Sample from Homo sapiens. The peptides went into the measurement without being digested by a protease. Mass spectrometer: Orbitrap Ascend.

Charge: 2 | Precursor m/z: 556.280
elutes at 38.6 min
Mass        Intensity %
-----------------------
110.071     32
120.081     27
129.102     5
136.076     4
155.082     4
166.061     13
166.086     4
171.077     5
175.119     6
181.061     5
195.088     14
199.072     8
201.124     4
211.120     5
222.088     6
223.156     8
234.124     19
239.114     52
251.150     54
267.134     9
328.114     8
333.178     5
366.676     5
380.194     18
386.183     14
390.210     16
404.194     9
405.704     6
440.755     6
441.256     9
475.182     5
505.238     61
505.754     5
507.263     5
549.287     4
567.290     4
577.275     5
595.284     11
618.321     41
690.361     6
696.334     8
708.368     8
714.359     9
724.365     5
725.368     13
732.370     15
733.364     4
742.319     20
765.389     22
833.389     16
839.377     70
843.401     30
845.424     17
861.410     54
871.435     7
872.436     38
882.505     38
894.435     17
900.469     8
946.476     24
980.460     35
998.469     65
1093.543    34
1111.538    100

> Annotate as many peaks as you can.
110.071 immonium H; 120.081 immonium F; 166.086 y1; 201.124 internal VT; 211.120 internal TH-CO; 223.156 a2; 239.114 internal TH; 251.150 b2; 267.134 y2; 380.194 b3; 386.183 y3-H2O; 404.194 y3; 505.238 y4; 690.361 b7-H2O; 708.368 b7; 714.359 y7-H2O; 732.370 y7; 843.401 y8-H2O; 845.424 b8; 861.410 y8; 946.476 b9; 980.460 y9-H2O; 998.469 y9

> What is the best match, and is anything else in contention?
#1 IHEGAVTHTF [confident, 99%]

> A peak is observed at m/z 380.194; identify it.
The identity of the m/z 380.194 peak is b3: the first 3 residues (IHE), charge 1+.

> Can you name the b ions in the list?
b2, b3, b7, b8 and b9.

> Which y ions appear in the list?
y1, y2, y3, y4, y7, y8 and y9.

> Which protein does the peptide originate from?
Ribosomal protein S6 kinase beta-2 (RPS6KB2, Q9UBS0), residues 220 to 229.